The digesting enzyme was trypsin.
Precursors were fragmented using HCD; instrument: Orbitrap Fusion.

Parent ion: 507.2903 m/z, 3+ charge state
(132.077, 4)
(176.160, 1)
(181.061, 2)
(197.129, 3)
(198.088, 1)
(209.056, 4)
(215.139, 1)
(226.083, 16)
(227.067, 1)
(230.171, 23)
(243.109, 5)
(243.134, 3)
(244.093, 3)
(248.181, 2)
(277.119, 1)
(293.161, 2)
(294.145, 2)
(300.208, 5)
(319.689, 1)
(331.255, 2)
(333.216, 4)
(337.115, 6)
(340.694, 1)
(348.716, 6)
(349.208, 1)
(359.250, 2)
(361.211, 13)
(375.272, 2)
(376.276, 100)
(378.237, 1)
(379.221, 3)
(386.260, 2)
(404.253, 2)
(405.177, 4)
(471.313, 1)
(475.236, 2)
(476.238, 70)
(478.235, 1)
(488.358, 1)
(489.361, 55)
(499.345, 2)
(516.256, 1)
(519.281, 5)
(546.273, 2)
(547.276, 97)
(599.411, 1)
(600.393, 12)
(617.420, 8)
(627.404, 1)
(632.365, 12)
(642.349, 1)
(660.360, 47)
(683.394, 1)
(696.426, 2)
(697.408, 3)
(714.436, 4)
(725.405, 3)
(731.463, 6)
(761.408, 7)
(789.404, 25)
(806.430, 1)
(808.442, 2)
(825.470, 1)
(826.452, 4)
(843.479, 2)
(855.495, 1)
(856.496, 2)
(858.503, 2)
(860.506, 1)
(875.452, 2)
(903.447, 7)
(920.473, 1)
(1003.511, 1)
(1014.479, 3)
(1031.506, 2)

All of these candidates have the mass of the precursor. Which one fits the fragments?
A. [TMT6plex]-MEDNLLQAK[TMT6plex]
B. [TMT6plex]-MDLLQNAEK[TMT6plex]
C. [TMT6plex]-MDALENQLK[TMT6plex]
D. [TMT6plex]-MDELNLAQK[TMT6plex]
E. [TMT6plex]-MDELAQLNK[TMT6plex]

C. Count the b and y ions that match: 2 for A, 3 for B, 12 for C, 3 for D and 5 for E.

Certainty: 99%
Interpreted peaks: internal LE-CO 215.139; internal EN-H2O 226.083; whole tag 230.171; internal NQ 243.109; internal LE 243.134; internal EN 244.093; a(1) 333.216; y(1)-NH3 359.250; b(1) 361.211; y(1) 376.276; b(2) 476.238; y(2) 489.361; a(3) 519.281; b(3) 547.276; y(3)-H2O 599.411; y(3)-NH3 600.393; y(3) 617.420; a(4) 632.365; b(4)-H2O 642.349; b(4) 660.360; y(4)-NH3 714.436; y(4) 731.463; a(5) 761.408; b(5) 789.404; y(5)-NH3 843.479; y(5) 860.506; a(6) 875.452; b(6) 903.447; a(7) 1003.511; b(7)-NH3 1014.479; b(7) 1031.506